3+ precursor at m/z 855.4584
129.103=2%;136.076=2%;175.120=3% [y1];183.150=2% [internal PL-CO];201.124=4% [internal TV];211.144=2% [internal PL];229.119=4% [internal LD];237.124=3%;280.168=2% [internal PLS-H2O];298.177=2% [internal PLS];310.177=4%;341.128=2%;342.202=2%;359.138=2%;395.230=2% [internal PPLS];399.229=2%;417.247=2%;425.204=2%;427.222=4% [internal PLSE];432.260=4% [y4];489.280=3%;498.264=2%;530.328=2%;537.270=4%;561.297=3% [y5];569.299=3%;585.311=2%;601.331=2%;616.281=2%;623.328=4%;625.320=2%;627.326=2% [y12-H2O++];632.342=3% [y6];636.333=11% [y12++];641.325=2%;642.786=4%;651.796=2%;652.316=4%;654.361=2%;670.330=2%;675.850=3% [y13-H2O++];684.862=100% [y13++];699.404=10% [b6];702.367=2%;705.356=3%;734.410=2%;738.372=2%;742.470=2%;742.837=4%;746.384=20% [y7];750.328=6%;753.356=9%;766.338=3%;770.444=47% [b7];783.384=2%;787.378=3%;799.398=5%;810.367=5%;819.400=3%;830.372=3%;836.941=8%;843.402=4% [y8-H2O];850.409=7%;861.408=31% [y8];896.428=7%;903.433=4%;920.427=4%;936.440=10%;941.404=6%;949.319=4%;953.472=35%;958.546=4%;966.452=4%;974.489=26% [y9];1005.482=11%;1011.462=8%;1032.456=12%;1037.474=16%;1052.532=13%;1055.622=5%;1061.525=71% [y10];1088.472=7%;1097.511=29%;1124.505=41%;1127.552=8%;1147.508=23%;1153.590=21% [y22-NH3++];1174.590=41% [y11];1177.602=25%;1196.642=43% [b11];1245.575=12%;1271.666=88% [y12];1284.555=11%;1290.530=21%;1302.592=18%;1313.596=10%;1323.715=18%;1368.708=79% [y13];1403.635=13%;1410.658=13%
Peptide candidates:
1. KLQETVAPLSEPPLSLDNAEGTVR, probability 0.99
Mods: none
Elemental formula: C111H186N30O39
Calculated mass: 2563.3493 Da
Share of listed intensity explained: 55%
From protein: Putative ATP-dependent hsl protease ATP-binding subunit hslU (TGRH88_009180, A0A7J6KE96)
Neutral mass: 2563.353 Da

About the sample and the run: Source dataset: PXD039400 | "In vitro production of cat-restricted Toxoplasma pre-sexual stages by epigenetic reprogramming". Organisms in this study: Homo sapiens and Toxoplasma gondii RH. Experimental condition: strain: RH AP2XII-1 mAID / AP2XI-2 mAID; material: infected human foreskin fibroblast cells; genotype: AP2XII-1 and AP2XI-2 conditional double knockdown (auxin-inducible degron); treatment: indole-3-acetic acid (AP2 depletion); time: 48 h; medium: DMEM with 10% fetal bovine serum. The protease used was trypsin. Instrument of acquisition: Q Exactive HF.